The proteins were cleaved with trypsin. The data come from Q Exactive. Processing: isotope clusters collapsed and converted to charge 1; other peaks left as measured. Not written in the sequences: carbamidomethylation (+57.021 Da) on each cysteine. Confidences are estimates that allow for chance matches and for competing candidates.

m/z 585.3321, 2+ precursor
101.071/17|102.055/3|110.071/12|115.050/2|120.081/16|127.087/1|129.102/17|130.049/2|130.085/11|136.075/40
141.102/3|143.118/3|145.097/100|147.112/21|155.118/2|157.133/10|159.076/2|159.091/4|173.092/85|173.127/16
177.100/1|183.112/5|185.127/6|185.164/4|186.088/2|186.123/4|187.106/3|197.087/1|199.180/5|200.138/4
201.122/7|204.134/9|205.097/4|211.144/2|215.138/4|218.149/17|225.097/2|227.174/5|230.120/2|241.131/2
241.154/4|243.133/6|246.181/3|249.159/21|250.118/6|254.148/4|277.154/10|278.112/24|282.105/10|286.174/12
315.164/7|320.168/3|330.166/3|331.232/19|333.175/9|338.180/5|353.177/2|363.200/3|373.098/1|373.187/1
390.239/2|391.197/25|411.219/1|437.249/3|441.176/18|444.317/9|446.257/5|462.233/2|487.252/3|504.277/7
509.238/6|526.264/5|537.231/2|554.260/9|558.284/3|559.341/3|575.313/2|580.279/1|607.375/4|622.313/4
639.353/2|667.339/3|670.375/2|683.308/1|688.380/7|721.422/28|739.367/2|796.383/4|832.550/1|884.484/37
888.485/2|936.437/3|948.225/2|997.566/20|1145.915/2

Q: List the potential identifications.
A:
- TALYNYLLAK (99%)

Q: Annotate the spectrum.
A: 129.10 is y1-H2O, 130.09 is y1-NH3, 136.08 is Imm-Y, 145.10 is a2, 147.11 is y1, 157.13 is internal AL-CO, 173.09 is b2, 185.13 is internal AL, 199.18 is internal LL-CO, 200.14 is y2-H2O, 201.12 is y2-NH3, 218.15 is y2, 227.17 is internal LL, 249.16 is internal LY-CO, 250.12 is internal YN-CO, 277.15 is internal LY, 278.11 is internal YN, 286.17 is b3, 331.23 is y3, 390.24 is internal YLL, 391.20 is internal LYN, 441.18 is internal YNY, 444.32 is y4, 462.23 is internal ALYN, 504.28 is internal NYLL, 554.26 is internal LYNY, 607.38 is y5, 721.42 is y6, 884.48 is y7, 997.57 is y8

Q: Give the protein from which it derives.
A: Glutamate--tRNA ligase, mitochondrial (DASC09_032460, A0AAV5QMI1, Saccharomycopsis crataegensis), residues 86 to 95.

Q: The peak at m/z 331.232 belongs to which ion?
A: The ion observed at m/z 331.232 is y3. It represents the last 3 residues (LAK), charge 1+.

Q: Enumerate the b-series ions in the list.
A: b2 and b3.

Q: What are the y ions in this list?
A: y1, y2, y3, y4, y5, y6, y7 and y8.